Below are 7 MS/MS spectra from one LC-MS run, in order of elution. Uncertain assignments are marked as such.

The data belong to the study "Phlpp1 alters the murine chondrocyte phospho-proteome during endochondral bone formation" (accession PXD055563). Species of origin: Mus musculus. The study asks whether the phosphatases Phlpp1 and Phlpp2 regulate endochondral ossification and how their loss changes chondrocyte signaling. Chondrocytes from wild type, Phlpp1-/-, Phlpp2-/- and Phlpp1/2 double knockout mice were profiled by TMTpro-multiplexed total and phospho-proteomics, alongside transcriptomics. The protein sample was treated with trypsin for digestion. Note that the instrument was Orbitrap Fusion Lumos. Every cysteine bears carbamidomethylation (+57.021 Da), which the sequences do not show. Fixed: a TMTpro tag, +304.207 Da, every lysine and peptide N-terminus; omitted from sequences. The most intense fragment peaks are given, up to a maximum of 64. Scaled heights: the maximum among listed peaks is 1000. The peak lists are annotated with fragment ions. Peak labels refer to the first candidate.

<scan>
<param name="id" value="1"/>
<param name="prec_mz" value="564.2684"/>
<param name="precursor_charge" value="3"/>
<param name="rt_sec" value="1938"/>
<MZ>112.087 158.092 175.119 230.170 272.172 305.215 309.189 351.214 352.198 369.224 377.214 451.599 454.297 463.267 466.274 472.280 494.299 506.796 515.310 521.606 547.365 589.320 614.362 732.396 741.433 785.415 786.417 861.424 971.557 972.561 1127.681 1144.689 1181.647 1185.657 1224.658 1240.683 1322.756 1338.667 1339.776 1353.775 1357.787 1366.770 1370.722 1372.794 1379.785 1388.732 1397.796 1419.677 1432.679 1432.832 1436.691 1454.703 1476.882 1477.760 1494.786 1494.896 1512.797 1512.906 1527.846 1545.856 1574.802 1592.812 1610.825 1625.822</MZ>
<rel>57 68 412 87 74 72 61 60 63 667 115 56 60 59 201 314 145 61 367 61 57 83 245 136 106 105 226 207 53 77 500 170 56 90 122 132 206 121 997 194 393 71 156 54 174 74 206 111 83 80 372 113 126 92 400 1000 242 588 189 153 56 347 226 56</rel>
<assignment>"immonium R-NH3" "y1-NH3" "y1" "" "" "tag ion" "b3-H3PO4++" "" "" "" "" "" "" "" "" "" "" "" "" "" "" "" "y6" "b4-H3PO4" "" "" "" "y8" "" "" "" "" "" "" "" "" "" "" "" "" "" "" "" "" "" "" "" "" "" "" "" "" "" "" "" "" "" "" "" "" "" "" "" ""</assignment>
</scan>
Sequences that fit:
- RSS[Phospho]DSCPATAVR | about even
- RS[Phospho]SDSCPATAVR | less likely
Same sequence; the site is what is uncertain.

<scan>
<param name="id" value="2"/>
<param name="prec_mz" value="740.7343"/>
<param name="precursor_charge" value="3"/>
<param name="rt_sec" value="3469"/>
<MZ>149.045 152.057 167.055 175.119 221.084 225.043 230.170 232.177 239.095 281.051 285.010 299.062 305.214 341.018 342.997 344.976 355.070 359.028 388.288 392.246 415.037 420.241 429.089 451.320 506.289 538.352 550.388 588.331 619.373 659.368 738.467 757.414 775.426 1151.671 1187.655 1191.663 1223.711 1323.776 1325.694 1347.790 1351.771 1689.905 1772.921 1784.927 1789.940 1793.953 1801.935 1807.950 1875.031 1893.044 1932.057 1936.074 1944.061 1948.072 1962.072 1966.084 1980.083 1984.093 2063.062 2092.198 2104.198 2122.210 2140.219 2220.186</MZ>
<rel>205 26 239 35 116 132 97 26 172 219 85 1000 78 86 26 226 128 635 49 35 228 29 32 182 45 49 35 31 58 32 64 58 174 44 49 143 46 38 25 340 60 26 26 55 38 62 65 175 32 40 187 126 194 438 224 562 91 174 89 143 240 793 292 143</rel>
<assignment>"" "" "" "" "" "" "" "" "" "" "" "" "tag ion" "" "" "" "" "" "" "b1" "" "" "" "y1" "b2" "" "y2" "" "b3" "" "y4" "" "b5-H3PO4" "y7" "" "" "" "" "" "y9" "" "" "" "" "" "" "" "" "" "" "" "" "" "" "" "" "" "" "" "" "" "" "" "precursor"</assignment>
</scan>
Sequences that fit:
- SNLSS[Phospho]PVRQESTVK | more likely than not
- SNLS[Phospho]SPVRQESTVK | less likely
Same sequence; the site is what is uncertain.

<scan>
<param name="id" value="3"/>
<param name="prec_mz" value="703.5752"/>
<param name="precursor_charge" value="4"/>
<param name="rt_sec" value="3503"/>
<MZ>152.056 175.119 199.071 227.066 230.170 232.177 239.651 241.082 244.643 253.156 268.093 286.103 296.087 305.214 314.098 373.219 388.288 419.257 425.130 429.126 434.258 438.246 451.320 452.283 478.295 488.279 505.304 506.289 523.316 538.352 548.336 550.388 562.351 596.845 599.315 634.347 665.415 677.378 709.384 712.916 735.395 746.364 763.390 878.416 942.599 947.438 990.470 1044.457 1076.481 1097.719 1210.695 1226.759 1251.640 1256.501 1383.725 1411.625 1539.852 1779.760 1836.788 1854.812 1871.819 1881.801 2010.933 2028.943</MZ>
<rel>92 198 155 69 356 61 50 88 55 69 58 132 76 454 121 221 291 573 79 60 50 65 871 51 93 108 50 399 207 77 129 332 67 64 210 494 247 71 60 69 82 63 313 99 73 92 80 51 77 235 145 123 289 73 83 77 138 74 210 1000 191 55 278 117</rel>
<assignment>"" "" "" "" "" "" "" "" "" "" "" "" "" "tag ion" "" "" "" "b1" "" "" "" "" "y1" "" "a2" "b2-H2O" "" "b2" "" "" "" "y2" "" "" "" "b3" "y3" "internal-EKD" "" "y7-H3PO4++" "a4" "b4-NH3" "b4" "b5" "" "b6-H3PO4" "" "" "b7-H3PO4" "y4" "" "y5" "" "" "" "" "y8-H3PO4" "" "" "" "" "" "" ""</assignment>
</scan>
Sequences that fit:
- NSQEDS[Phospho]EDS[Phospho]EEKDVK | almost certain

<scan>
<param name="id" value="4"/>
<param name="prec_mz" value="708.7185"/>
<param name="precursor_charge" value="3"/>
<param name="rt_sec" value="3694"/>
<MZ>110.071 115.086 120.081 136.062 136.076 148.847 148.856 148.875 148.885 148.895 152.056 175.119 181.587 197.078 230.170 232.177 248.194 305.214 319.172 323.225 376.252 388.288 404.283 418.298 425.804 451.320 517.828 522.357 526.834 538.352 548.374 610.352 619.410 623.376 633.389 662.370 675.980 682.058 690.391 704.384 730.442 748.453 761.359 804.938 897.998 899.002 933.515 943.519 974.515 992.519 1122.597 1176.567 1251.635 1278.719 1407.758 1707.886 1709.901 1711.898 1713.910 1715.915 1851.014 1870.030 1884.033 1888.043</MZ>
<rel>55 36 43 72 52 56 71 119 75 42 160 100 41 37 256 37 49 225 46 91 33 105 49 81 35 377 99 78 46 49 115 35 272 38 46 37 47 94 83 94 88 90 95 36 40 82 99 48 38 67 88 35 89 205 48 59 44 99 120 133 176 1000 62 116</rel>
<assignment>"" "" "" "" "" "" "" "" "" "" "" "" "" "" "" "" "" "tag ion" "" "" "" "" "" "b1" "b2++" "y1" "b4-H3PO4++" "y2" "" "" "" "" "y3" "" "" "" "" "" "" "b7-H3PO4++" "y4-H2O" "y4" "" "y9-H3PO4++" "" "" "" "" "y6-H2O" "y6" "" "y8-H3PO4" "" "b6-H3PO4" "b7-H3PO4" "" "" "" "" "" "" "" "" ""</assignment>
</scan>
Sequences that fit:
- LKS[Phospho]DEDEPAK | almost certain

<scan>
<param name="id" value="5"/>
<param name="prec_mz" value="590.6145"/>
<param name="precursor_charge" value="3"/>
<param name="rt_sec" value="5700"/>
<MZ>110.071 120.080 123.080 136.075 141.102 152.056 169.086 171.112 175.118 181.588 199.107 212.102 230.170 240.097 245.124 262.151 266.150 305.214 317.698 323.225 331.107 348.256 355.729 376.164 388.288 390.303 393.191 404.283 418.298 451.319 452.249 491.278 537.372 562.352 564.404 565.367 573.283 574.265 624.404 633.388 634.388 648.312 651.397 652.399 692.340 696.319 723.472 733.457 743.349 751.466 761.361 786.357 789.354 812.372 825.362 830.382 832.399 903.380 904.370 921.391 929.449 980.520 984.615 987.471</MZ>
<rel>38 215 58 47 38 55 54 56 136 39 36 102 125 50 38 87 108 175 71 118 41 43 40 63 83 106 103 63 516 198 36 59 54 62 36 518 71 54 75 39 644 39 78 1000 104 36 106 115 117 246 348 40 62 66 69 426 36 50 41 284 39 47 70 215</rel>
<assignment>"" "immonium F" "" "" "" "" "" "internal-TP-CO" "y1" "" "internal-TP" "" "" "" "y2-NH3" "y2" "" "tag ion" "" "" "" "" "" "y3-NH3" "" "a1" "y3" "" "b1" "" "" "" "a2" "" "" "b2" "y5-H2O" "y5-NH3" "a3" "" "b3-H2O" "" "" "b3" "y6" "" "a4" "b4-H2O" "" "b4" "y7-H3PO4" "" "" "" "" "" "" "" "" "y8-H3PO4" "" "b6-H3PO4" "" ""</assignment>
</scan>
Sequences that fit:
- LFSVCS[Phospho]TPTMSR | highly likely
- LFSVCST[Phospho]PTMSR | less likely
Same sequence; the site is what is uncertain.

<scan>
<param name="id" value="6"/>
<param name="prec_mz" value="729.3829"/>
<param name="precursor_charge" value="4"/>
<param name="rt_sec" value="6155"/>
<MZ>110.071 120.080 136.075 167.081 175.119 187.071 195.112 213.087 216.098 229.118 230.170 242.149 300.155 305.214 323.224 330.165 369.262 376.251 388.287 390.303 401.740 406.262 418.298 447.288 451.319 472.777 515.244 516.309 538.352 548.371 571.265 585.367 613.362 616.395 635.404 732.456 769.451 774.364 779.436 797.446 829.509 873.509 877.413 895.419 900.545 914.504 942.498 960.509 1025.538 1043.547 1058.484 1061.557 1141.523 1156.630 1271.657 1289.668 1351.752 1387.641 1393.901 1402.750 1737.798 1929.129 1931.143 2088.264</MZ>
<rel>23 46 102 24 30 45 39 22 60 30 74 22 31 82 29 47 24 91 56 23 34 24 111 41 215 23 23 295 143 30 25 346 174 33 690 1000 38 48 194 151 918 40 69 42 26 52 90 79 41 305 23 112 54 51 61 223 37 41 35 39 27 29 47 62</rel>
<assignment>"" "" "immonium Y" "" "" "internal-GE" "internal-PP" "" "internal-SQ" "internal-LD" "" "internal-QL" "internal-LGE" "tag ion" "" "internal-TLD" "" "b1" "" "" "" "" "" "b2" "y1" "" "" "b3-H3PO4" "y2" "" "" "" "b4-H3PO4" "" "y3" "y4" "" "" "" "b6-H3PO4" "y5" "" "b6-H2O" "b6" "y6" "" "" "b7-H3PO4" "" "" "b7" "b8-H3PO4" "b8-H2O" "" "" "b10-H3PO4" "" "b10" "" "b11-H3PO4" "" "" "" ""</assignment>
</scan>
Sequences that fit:
- AAS[Phospho]PPSYTLDLGESQLAPPPSK | almost certain

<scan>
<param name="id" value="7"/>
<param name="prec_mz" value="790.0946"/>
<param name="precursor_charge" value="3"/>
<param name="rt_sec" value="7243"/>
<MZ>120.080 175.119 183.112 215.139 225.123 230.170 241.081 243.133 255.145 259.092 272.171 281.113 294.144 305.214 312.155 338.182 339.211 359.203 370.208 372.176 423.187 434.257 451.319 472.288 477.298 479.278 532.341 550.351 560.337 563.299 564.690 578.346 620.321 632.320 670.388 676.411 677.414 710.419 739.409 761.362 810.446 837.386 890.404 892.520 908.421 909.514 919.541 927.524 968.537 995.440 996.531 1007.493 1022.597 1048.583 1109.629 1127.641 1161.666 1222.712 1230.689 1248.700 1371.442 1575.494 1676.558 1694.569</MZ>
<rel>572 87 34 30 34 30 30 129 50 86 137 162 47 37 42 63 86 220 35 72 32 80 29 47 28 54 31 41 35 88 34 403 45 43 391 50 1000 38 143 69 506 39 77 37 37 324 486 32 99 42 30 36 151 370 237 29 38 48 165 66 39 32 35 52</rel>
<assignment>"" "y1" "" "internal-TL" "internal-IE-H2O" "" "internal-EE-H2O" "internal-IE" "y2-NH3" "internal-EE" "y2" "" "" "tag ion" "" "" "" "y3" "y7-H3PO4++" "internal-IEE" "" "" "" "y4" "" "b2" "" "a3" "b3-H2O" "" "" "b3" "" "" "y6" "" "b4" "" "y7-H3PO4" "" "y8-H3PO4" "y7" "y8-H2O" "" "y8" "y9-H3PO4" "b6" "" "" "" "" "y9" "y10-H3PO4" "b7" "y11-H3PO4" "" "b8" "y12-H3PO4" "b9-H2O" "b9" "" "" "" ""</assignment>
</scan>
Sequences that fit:
- SSVVIEELSLVAS[Phospho]PTLSPR | almost certain